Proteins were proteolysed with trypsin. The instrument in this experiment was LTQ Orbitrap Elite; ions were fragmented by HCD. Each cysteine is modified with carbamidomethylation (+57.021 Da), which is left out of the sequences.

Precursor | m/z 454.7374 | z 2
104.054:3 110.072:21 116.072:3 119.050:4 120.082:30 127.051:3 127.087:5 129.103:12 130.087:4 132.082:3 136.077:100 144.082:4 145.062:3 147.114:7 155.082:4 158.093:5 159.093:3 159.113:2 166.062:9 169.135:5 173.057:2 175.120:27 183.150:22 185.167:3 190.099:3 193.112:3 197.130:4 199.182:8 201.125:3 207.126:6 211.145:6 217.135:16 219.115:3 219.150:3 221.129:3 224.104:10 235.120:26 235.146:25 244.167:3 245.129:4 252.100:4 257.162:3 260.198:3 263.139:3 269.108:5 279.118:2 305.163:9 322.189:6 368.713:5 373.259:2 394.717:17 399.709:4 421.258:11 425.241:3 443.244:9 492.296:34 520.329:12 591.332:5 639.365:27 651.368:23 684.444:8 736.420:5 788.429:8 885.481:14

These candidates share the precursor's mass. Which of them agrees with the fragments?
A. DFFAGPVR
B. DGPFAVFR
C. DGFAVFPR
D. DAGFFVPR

B, sequence DGPFAVFR.

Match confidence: 99%
Annotation:
120.082  imm F
145.062  a2+
158.093  y1-NH3+
173.057  b2+
175.120  y1+
252.100  b3-H2O+
305.163  y2-NH3+
322.189  y2+
368.713  y6++
421.258  y3+
492.296  y4+
639.365  y5+
736.420  y6+
Looks chimeric with: VYPLPHMFVVR (3+, m/z 453.26): b2+ 263.139, y3+ 373.259, y4+ 520.329, y5+ 651.368, y6+ 788.429, y7+ 885.481